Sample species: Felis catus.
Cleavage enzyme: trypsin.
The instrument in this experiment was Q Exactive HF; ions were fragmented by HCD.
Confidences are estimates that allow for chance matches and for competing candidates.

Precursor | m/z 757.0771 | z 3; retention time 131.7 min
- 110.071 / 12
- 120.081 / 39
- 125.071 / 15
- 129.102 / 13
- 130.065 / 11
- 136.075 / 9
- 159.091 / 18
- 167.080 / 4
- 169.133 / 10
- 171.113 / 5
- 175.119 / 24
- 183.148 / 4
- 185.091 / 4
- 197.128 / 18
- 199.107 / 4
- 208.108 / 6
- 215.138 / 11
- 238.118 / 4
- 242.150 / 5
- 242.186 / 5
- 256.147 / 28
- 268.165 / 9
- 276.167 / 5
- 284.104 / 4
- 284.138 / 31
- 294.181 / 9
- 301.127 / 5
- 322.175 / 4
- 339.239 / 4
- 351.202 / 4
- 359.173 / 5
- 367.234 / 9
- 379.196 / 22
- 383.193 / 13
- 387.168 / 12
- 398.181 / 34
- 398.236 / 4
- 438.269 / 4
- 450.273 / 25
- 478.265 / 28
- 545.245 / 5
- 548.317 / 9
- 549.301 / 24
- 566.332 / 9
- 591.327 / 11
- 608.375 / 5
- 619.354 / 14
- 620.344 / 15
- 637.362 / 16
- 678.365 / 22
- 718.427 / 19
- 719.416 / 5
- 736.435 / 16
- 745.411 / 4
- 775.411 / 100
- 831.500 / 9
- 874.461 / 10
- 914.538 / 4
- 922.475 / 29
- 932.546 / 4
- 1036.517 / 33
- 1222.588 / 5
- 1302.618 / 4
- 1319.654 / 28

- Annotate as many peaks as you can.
  175.119 is y1 +R, 276.167 is y2 +T, 591.327 is y5 +AMI, 678.365 is y6 +S, 775.411 is y7 +P, 922.475 is y8 +F, 1036.517 is y9 +N, 1222.588 is y10 +W, 1319.654 is y11 +P, 566.332 is b6, 637.362 is b7 +A, 736.435 is b8 +V, 1302.618 is y11-NH3, 208.108 is b2-H2O, 322.175 is b3-NH3, 379.196 is b4-NH3, 478.265 is b5-NH3, 548.317 is b6-H2O, 549.301 is b6-NH3, 619.354 is b7-H2O, 620.344 is b7-NH3, 718.427 is b8-H2O, 719.416 is b8-NH3, 831.500 is b9-H2O, 932.546 is b10-H2O, 167.080 is int(PS-H2O), 171.113 is int(LG), 185.091 is int(PS), 197.128 is int(IT-H2O), 199.107 is int(TP), 215.138 is int(IT), 242.150 is int(VAA), 268.165 is int(PLG), 284.138 is int(PW), 301.127 is int(WN), 359.173 is int(NFP), 367.234 is int(PLGV), 387.168 is int(PSAM), 398.181 is int(PWN), 438.269 is int(PLGVA), 120.081 is F immonium, 159.091 is W immonium

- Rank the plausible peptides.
  QPLGVAAVITPWNFPSAMITR
How sure: confident

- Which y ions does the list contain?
  y1, y2, y5, y6, y7, y8, y9, y10 and y11.